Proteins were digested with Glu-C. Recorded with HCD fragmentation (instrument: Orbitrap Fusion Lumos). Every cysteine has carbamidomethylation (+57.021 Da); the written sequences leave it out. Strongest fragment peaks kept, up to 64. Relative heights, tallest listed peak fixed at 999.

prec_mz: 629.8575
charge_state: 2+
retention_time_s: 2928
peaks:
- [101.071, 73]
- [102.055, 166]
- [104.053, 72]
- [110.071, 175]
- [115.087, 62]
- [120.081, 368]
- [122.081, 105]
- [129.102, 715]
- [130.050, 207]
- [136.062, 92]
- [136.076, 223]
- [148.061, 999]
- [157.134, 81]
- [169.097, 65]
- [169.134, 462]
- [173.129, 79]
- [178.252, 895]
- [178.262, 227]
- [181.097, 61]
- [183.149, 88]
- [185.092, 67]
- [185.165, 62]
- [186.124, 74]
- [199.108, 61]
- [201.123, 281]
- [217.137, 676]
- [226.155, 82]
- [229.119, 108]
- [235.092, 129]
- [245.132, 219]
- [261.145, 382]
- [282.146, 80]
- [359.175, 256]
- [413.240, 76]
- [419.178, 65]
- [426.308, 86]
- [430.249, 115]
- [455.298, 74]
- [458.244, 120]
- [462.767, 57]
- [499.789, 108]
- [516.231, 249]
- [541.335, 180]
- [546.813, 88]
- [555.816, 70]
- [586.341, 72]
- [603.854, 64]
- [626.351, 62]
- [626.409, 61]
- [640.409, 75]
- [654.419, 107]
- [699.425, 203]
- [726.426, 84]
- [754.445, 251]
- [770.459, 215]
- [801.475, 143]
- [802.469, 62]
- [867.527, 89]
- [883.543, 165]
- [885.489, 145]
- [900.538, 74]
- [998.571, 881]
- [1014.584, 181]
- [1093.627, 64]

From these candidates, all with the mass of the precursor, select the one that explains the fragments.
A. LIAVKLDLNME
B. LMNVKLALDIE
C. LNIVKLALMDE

B, peptide LMNVKLALDIE. For the b and y ions, the match counts are 1 for A, 14 for B and 1 for C.

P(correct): 99%
Peak assignments: 148.061 is y1 +E, 261.145 is y2 +I, 801.475 is y7, 900.538 is y8 +V, 1014.584 is y9 +N, 245.132 is b2 +LM, 359.175 is b3 +N, 458.244 is b4 +V, 586.341 is b5 +K, 699.425 is b6 +L, 770.459 is b7 +A, 883.543 is b8 +L, 998.571 is b9 +D, 499.789 is b9^2+, 130.050 is y1-18, 217.137 is a2, 430.249 is a4, 201.123 is int LD-28, 229.119 is int LD, 413.240 is int LALD, 426.308 is int KLAL, 455.298 is int NVKL, 102.055 is imm(E), 104.053 is imm(M)